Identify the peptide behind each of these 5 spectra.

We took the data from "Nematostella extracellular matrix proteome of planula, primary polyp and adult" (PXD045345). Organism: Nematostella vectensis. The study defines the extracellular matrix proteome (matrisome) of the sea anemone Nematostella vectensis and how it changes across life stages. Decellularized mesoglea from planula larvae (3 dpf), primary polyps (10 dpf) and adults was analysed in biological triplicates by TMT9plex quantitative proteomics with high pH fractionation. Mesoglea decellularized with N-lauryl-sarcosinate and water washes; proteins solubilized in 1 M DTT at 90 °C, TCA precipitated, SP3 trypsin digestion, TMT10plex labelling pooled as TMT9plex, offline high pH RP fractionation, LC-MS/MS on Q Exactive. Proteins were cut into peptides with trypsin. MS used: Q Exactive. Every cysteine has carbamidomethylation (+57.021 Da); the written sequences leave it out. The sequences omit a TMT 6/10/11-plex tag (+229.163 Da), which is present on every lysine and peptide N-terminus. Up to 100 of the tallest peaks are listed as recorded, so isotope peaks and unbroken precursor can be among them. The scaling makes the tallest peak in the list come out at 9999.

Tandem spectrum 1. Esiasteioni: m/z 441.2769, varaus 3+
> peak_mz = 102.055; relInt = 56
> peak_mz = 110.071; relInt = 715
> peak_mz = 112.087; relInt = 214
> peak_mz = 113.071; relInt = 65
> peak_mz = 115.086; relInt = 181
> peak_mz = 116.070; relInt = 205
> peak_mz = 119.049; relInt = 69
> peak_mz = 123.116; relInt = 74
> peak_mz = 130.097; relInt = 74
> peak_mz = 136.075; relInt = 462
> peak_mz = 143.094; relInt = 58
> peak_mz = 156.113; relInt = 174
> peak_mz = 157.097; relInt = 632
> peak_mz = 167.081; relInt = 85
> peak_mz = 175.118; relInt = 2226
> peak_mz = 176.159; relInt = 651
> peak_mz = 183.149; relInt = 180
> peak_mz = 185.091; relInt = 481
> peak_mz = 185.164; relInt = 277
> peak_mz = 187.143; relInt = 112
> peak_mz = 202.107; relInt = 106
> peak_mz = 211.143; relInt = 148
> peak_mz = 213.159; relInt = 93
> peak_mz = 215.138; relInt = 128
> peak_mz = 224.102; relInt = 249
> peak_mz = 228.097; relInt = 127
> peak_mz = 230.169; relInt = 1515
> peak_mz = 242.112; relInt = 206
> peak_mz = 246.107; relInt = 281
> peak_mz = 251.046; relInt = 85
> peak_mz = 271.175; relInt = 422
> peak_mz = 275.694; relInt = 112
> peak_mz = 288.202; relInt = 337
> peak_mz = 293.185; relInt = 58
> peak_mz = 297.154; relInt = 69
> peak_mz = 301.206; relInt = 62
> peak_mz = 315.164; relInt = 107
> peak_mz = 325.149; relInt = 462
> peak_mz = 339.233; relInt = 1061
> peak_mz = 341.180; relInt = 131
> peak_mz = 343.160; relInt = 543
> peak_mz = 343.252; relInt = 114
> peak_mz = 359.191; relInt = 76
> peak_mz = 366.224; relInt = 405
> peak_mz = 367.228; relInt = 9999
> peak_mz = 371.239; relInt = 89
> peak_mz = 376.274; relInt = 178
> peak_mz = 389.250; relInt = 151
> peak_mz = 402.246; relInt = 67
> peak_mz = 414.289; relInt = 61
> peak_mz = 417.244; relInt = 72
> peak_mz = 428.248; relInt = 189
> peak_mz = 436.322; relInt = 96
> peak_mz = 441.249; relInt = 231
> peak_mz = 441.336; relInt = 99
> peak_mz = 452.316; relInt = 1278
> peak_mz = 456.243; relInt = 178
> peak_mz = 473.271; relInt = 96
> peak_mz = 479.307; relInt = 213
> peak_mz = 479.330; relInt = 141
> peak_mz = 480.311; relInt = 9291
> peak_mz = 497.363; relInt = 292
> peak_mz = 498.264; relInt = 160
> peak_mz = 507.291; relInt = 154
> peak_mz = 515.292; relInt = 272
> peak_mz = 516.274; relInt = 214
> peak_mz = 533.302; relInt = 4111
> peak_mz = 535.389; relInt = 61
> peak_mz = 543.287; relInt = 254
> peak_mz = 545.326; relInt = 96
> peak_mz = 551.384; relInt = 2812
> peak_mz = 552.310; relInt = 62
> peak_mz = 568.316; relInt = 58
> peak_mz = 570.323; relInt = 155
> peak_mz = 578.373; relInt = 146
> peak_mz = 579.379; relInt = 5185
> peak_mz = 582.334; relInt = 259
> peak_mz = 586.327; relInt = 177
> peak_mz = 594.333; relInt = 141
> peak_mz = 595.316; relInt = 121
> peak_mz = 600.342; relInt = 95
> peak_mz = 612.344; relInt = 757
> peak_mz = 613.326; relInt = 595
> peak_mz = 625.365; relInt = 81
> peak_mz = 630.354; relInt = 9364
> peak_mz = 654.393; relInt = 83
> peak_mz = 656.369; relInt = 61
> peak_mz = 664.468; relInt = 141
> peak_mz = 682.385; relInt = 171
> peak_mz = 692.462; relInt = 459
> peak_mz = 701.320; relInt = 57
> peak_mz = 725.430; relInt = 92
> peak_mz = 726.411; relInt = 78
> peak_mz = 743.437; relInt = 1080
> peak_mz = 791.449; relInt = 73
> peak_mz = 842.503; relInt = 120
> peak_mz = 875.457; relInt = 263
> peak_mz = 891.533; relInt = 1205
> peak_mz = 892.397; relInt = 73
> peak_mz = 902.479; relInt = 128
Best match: HIVLPSGTLR, 99%
Mass error: +0.6 ppm | Precursor neutral mass: 1320.809 Da
Assignments: immonium H at 110.071; immonium R-17 at 112.087; PS-28 internal at 157.097; PS-18 internal at 167.081; y1 at 175.118; LP-28 internal at 183.149; PS internal at 185.091; IV-28 internal at 185.164; TL-28 internal at 187.143; LP internal at 211.143; IV internal at 213.159; TL internal at 215.138; PSG-18 internal at 224.102; SGT-18 internal at 228.097; whole tag at 230.169; PSG internal at 242.112; SGT internal at 246.107; y2-17 at 271.175; y2 at 288.202; a1 at 339.233; PSGT internal at 343.160; SGTL internal at 359.191; b1 at 367.228; y3-18 at 371.239; y3 at 389.250; a2 at 452.316; PSGTL internal at 456.243; b2 at 480.311; y5-18 at 515.292; y5-17 at 516.274; y5 at 533.302; a3 at 551.384; b3 at 579.379; y6-18 at 612.344; y6-17 at 613.326; y6 at 630.354; a4 at 664.468; b4 at 692.462; y7-18 at 725.430; y7-17 at 726.411; y7 at 743.437; y8 at 842.503

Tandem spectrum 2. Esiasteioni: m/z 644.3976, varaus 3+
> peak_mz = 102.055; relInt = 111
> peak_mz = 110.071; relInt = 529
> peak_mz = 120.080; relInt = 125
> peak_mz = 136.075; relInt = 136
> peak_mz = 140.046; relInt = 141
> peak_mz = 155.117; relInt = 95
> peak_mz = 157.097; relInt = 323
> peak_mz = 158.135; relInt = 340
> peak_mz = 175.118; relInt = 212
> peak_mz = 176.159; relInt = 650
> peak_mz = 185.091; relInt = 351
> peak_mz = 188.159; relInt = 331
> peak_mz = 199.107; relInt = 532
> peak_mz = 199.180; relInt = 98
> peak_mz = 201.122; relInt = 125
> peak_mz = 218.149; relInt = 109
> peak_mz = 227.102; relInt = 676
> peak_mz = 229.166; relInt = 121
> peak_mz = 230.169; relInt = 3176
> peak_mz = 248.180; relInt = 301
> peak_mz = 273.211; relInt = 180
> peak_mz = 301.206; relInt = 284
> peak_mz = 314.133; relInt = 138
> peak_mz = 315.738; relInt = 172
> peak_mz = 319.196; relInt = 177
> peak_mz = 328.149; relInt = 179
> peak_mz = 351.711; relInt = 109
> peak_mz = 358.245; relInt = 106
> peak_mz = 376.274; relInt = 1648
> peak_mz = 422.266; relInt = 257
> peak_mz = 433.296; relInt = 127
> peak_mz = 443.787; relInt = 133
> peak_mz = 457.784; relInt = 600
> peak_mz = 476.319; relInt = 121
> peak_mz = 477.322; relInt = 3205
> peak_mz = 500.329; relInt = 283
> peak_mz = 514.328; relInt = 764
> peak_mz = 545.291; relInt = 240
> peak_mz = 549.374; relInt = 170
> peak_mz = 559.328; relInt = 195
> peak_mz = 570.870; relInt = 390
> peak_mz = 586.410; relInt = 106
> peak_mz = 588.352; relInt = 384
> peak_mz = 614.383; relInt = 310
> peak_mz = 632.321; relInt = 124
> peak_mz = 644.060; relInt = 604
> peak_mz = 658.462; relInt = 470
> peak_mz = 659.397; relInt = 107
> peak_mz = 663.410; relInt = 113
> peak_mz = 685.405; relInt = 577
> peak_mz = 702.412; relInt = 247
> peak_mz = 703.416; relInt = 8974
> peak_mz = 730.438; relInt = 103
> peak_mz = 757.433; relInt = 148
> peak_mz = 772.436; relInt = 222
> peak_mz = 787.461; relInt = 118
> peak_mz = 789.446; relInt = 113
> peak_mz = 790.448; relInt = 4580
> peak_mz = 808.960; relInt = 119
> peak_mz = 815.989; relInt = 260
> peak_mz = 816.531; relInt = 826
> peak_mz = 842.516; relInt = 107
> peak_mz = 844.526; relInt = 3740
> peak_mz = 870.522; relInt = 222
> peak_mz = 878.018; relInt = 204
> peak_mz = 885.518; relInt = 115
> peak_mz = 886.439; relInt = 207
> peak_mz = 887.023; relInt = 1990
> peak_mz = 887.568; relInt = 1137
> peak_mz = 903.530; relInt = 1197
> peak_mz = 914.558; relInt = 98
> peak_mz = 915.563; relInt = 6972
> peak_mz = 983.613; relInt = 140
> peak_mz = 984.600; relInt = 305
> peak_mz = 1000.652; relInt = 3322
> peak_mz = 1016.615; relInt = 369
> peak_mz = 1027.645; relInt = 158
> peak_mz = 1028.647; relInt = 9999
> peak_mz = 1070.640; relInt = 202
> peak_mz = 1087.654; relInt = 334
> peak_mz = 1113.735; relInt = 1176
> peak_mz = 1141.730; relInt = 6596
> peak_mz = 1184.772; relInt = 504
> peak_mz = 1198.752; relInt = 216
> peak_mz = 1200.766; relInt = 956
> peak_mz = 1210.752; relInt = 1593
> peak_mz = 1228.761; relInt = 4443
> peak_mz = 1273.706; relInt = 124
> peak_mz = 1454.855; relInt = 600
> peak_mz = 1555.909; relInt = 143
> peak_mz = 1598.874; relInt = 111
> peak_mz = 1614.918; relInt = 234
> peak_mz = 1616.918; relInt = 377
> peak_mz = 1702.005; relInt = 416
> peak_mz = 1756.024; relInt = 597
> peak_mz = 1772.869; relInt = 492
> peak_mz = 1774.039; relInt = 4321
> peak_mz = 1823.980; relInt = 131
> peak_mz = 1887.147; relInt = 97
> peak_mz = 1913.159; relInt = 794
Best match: AKGEALLSPETK, 99%
Mass error: +0.1 ppm | Precursor neutral mass: 1930.171 Da
Assignments: immonium E at 102.055; SP-28 internal at 157.097; SP internal at 185.091; PE-28 internal at 199.107; LS internal at 201.122; PE internal at 227.102; whole tag at 230.169; a1 at 273.211; b1 at 301.206; SPE internal at 314.133; PET internal at 328.149; b3^2+ at 358.245; y1 at 376.274; y2 at 477.322; y3-18 at 588.352; b2 at 658.462; b9^2+ at 663.410; y4-18 at 685.405; y4 at 703.416; y5-18 at 772.436; y5 at 790.448; y11^2+ at 815.989; a4 at 816.531; b4 at 844.526; y6-18 at 885.518; a5 at 887.568; y6 at 903.530; b5 at 915.563; a6 at 1000.652; y7 at 1016.615; b6 at 1028.647; y8 at 1087.654; a7 at 1113.735; b7 at 1141.730; a8 at 1200.766; b8-18 at 1210.752; b8 at 1228.761; y10 at 1273.706; b10 at 1454.855; b11 at 1555.909

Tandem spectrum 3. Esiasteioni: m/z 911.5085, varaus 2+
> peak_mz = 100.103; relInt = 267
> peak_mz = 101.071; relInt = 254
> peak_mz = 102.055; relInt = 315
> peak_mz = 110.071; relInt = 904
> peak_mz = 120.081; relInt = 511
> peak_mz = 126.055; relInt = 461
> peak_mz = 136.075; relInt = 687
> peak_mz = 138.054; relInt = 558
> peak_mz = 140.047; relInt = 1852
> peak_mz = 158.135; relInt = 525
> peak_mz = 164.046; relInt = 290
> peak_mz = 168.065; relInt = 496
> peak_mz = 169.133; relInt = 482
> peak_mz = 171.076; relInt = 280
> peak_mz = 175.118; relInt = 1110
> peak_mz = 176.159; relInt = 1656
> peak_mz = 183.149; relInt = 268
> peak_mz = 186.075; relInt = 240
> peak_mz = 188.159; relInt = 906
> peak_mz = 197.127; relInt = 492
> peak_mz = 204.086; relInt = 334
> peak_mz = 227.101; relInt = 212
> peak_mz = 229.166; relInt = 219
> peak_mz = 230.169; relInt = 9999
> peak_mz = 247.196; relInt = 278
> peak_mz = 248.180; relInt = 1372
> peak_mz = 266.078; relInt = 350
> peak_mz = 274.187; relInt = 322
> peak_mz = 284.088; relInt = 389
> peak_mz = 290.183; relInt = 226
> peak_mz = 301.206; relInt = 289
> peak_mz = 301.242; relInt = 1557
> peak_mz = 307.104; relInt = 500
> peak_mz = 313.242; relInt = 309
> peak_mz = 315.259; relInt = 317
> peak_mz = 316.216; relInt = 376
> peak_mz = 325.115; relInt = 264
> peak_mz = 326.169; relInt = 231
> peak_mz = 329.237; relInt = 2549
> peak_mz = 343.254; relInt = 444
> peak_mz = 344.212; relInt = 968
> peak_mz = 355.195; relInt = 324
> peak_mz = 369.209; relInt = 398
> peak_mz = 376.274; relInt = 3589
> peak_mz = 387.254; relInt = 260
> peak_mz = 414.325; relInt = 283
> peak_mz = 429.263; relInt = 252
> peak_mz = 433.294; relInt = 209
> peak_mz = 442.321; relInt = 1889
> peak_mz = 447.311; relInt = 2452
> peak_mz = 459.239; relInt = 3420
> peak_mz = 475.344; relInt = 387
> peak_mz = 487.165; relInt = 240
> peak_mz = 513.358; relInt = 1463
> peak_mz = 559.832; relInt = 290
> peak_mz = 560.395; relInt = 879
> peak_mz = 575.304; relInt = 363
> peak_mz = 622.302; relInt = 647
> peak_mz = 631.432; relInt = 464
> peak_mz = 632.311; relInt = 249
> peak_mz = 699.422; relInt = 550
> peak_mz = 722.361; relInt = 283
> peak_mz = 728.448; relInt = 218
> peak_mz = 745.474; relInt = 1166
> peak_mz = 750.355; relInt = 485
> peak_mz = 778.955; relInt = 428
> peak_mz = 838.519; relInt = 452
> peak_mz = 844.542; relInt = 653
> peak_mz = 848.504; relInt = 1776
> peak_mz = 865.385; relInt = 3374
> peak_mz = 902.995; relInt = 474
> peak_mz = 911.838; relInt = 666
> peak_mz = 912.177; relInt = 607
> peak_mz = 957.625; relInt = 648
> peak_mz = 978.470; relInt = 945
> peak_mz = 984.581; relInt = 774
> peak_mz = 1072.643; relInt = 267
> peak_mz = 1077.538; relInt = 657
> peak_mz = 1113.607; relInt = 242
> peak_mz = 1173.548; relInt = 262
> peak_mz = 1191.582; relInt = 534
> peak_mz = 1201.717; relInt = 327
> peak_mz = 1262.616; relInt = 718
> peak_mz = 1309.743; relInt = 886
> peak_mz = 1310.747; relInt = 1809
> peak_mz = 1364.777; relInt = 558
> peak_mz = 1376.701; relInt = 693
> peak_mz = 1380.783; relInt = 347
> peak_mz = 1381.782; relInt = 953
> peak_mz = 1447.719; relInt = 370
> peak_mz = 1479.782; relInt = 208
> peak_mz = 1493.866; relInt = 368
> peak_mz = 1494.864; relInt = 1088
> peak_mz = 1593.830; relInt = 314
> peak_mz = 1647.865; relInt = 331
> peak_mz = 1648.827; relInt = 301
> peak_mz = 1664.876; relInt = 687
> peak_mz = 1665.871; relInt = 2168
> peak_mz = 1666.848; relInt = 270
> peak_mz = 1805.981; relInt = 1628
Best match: NDYQDIVNAIAK, 99%
Mass error: -0.7 ppm | Precursor neutral mass: 1821.002 Da
Assignments: immonium Q at 101.071; immonium Y at 136.075; whole tag at 230.169; a1 at 316.216; b1 at 344.212; y1 at 376.274; y2 at 447.311; b2 at 459.239; y3 at 560.395; b3 at 622.302; y4 at 631.432; a4 at 722.361; y5-17 at 728.448; y5 at 745.474; b4 at 750.355; y6 at 844.542; b5 at 865.385; prec-17^2+ at 902.995; y7 at 957.625; b6 at 978.470; y8 at 1072.643; b7 at 1077.538; b8 at 1191.582; b9 at 1262.616

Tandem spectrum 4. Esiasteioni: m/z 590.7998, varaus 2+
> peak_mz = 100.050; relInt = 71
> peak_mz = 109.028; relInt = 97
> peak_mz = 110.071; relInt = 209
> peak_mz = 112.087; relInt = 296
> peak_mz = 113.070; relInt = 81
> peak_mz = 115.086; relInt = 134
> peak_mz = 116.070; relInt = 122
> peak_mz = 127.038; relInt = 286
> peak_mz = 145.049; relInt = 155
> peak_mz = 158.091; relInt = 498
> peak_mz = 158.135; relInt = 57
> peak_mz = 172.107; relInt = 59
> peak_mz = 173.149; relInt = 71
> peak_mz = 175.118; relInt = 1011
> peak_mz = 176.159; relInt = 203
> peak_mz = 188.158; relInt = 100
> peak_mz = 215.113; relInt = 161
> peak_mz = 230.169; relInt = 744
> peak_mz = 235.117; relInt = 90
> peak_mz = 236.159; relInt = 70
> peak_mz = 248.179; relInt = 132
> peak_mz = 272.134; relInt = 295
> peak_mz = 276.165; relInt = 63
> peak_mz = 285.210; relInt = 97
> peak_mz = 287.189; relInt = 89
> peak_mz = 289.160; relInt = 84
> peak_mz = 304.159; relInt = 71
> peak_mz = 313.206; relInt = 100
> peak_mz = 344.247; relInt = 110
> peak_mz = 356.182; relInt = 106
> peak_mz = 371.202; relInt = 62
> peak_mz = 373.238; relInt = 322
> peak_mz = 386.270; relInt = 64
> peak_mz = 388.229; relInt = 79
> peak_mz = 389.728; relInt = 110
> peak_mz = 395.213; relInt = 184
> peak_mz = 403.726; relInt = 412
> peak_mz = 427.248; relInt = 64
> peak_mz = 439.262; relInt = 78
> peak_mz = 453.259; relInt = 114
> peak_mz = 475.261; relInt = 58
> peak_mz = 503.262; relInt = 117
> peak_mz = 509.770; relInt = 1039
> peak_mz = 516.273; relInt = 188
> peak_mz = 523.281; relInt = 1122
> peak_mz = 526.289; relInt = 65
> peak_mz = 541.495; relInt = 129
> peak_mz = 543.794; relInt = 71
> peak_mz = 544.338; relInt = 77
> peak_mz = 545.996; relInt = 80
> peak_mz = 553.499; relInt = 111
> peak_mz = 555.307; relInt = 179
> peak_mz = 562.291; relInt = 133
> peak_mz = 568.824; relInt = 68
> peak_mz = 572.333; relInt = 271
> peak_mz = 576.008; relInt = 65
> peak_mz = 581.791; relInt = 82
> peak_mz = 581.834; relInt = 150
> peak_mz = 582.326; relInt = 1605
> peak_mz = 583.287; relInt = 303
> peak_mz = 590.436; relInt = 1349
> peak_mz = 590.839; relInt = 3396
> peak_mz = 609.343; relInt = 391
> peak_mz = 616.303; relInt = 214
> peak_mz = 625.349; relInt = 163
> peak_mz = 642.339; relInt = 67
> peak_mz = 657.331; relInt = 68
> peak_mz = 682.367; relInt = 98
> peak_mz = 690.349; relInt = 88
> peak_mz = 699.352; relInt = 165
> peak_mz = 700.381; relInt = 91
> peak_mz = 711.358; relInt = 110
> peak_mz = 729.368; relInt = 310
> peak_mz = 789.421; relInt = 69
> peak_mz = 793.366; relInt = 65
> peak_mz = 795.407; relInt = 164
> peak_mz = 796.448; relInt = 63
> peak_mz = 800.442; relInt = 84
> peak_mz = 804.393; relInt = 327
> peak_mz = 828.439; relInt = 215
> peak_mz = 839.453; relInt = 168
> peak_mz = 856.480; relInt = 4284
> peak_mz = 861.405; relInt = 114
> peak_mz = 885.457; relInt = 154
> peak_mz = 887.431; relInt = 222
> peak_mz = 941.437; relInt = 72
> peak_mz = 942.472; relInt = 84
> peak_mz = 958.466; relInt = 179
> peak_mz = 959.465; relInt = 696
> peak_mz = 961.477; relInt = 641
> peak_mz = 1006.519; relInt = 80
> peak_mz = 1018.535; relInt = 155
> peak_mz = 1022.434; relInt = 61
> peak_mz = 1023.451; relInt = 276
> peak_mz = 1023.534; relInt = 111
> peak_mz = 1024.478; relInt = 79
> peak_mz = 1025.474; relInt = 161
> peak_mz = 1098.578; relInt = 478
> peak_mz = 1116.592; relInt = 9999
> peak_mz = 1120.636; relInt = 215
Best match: M[+15.9949]NQSSVGGR, 90%
Mass error: -1.6 ppm | Precursor neutral mass: 1179.585 Da
Assignments: immonium R-17 at 112.087; y1-17 at 158.091; y1 at 175.118; y2-17 at 215.113; whole tag at 230.169; y3-17 at 272.134; y3 at 289.160; y4-17 at 371.202; y4 at 388.229; b2-64 at 427.248; y5 at 475.261; b3-64 at 555.307; y6 at 562.291; prec-18^2+ at 581.791; b4-64 at 642.339; y7 at 690.349; b5-64 at 729.368; b5 at 793.366; y8 at 804.393; b6-64 at 828.439; b7-64 at 885.457

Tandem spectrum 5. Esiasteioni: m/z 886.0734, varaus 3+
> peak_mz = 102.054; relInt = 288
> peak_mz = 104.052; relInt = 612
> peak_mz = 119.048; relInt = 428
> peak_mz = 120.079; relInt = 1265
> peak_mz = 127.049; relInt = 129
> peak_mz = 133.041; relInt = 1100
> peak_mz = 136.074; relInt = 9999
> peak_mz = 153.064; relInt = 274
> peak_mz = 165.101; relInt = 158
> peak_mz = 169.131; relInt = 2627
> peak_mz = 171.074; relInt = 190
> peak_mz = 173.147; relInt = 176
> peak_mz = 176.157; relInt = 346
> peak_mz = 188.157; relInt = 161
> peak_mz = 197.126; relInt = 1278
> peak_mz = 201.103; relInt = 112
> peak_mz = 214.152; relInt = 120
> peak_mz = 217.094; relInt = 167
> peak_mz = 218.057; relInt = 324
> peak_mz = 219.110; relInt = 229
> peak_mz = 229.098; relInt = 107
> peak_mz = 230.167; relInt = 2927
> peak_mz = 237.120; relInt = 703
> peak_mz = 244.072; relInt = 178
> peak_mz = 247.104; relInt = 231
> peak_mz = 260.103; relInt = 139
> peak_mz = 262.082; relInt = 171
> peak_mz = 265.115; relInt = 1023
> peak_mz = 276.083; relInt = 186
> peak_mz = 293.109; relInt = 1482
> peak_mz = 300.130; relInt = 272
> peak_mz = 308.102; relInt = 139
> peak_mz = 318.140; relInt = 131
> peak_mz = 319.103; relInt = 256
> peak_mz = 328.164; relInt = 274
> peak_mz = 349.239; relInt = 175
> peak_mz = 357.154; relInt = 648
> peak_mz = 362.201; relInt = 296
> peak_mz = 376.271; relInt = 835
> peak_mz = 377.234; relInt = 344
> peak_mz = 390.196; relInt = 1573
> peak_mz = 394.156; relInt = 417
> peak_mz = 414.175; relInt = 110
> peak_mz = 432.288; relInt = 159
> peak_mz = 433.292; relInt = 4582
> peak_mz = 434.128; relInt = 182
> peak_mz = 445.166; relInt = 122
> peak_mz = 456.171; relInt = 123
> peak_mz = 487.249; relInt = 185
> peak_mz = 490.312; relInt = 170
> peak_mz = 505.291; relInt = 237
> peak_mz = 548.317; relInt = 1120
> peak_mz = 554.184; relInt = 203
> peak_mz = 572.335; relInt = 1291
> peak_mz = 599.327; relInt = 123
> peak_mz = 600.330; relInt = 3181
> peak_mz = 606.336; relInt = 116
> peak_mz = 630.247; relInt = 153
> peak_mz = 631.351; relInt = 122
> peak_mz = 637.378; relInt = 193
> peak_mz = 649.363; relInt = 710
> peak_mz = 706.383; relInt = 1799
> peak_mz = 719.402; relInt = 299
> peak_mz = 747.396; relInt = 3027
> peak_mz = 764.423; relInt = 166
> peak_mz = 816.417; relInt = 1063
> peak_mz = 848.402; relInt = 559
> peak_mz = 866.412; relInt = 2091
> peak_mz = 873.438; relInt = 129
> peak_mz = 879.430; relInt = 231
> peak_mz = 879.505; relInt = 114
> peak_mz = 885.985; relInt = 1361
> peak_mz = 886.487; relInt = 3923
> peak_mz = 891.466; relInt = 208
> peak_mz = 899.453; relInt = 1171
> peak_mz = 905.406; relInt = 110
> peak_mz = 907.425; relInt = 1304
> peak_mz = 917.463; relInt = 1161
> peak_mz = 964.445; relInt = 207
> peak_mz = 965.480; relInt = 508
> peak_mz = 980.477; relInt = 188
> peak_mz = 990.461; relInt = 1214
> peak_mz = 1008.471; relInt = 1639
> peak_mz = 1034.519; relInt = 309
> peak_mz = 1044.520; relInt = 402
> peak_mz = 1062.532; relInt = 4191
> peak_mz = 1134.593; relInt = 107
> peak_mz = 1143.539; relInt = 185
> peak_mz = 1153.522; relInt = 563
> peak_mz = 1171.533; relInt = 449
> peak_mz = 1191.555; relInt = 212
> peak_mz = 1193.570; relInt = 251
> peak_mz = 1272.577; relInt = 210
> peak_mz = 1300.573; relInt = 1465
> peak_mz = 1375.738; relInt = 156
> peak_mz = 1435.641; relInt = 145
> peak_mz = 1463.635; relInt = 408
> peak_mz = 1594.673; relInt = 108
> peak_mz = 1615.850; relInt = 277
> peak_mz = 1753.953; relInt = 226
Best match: CPIFCTYEYMPVCGTDGK, 99%
Mass error: -9.9 ppm | Precursor neutral mass: 2655.198 Da
Assignments: immonium E at 102.054; immonium M at 104.052; immonium F at 120.079; immonium C(cam) at 133.041; immonium Y at 136.074; PV-28 internal at 169.131; PV internal at 197.126; MP-28 internal at 201.103; CG internal at 218.057; MP internal at 229.098; whole tag at 230.167; TY-28 internal at 237.120; CT-18 internal at 244.072; TY-18 internal at 247.104; VC internal at 260.103; CT internal at 262.082; TY internal at 265.115; YE internal at 293.109; FC internal at 308.102; CGT internal at 319.103; MPV internal at 328.164; PVC internal at 357.154; a1 at 362.201; y1 at 376.271; b1 at 390.196; TYE internal at 394.156; PVCG internal at 414.175; y2 at 433.292; CGTD internal at 434.128; YEY internal at 456.171; b2 at 487.249; y3 at 548.317; CTYE internal at 554.184; a3 at 572.335; b3 at 600.330; PVCGTD internal at 630.247; y4-18 at 631.351; y4 at 649.363; y5 at 706.383; a4 at 719.402; b4 at 747.396; y6-18 at 848.402; y6 at 866.412; a5 at 879.430; b5 at 907.425; y7 at 965.480; a6 at 980.477; b6-18 at 990.461; b6 at 1008.471; y8-18 at 1044.520; y8 at 1062.532; a7 at 1143.539; b7-18 at 1153.522; b7 at 1171.533; y9 at 1193.570; a8 at 1272.577; b8 at 1300.573; a9 at 1435.641; b9 at 1463.635; b10 at 1594.673